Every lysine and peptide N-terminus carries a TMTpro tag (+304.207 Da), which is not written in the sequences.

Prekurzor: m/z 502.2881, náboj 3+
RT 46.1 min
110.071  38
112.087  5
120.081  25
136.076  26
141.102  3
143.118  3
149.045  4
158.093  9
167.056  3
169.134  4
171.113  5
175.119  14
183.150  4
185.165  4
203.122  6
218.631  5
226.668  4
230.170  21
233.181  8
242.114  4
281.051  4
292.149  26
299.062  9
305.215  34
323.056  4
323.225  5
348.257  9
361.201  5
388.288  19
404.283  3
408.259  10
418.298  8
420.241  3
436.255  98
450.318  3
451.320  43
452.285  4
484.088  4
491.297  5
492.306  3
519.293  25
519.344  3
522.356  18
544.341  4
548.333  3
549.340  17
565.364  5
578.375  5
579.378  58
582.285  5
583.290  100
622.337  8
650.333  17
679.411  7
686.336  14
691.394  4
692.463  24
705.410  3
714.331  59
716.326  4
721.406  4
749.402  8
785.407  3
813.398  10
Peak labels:
451.32 → y1 +K
522.36 → y2 +A
579.38 → y3 +G
692.46 → y4 +L
436.26 → b1 +M
583.29 → b2 +M[Oxidation]
714.33 → b3 +M
813.40 → b4 +V
519.29 → b2-CH4SO
650.33 → b3-CH4SO
749.40 → b4-CH4SO
408.26 → a1
686.34 → a3
785.41 → a4
143.12 → LG-CO internal
171.11 → LG internal
305.22 → intact tag
Possible peptides:
* MM[Oxidation]MVLGAK	98%
Precursor mass error: -3.2 ppm
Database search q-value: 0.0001
Source protein: Chromodomain-helicase-DNA-binding protein 4 (CHD4, Q14839)
Residues: 201-208
Organism: Homo sapiens
Measured neutral mass: 1503.842 Da
Order not fixed by the main ion series: none

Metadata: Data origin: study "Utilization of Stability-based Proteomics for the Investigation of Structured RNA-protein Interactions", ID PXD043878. This sample is of Homo sapiens origin. Sample conditions: strain: LNCaP; material: nuclear lysate. Protease for the digest: trypsin. The fragmentation method was HCD, and the measurements were made on Orbitrap Exploris 480.